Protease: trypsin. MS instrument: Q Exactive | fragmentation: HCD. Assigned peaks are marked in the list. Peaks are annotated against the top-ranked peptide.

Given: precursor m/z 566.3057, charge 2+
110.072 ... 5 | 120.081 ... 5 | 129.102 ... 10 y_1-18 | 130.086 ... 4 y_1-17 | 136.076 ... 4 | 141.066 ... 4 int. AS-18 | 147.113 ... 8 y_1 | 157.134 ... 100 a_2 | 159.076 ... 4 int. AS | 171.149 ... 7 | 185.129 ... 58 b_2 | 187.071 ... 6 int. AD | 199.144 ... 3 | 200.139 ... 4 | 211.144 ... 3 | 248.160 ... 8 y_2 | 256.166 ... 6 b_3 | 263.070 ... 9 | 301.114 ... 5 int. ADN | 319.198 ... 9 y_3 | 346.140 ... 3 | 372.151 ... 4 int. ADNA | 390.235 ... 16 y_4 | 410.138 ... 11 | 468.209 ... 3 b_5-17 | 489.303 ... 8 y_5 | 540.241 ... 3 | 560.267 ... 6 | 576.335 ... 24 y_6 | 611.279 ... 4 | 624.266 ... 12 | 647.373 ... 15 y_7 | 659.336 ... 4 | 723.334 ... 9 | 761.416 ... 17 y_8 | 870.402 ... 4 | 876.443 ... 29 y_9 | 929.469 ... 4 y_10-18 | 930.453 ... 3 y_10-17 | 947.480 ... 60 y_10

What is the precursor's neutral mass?
First m/z − 1.00728, then × 2: 1130.597 Da.

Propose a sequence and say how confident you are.
ALADNASVAATK
Certainty: secure, 99%
Other possibilities: none

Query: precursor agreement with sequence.
The error is +3.3 ppm relative to the theoretical m/z of 566.3039.